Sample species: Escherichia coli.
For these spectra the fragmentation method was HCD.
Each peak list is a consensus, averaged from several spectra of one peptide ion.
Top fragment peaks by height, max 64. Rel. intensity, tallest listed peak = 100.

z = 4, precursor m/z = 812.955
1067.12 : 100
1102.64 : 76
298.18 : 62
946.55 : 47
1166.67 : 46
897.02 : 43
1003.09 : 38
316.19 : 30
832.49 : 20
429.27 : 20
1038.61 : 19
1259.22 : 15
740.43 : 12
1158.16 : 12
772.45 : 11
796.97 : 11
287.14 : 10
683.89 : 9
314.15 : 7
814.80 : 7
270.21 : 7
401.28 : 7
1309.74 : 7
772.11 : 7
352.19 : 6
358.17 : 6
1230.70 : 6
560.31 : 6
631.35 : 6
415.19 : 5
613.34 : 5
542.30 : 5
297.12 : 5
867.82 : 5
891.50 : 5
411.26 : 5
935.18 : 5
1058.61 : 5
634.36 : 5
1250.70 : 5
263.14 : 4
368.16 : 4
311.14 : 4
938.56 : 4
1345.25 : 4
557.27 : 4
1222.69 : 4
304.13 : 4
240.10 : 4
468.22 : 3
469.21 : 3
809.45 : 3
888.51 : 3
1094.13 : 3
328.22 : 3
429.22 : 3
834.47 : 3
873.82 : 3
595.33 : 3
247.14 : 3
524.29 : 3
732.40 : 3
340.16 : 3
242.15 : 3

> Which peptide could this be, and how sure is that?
{"TTLLMATGQQAGALVEALLVLRNHNLIMTR": "firm, 99%"}

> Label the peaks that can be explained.
634.36 = y10++, 683.89 = y11++, 740.43 = y12++, 796.97 = y13++, 832.49 = y14++, 897.02 = y15++, 946.55 = y16++, 1003.09 = y17++, 1038.61 = y18++, 1067.12 = y19++, 1102.64 = y20++, 1166.67 = y21++, 1230.70 = y22++, 1259.22 = y23++, 1309.74 = y24++, 1345.25 = y25++, 316.19 = b3, 429.27 = b4, 560.31 = b5, 631.35 = b6, 732.40 = b7, 888.51 = y15-NH3++, 1058.61 = y19-NH3++, 1094.13 = y20-NH3++, 1158.16 = y21-NH3++, 298.18 = b3-H2O, 411.26 = b4-H2O, 542.30 = b5-H2O, 613.34 = b6-H2O, 401.28 = a4, 242.15 = internal-GAL, 287.14 = internal-TGQ, 304.13 = internal-MAT, 314.15 = internal-GQQ, 328.22 = internal-TLL, 358.17 = internal-ATGQ, 415.19 = internal-TGQQ

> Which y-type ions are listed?
y10, y11, y12, y13, y14, y15, y16, y17, y18, y19, y20, y21, y22, y23, y24 and y25.

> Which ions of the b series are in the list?
b3, b4, b5, b6 and b7.

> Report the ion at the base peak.
The ion y19++ gives the peak at m/z 1067.12; it corresponds to the last 19 residues (GALVEALLVLRNHNLIMTR), charge 2+.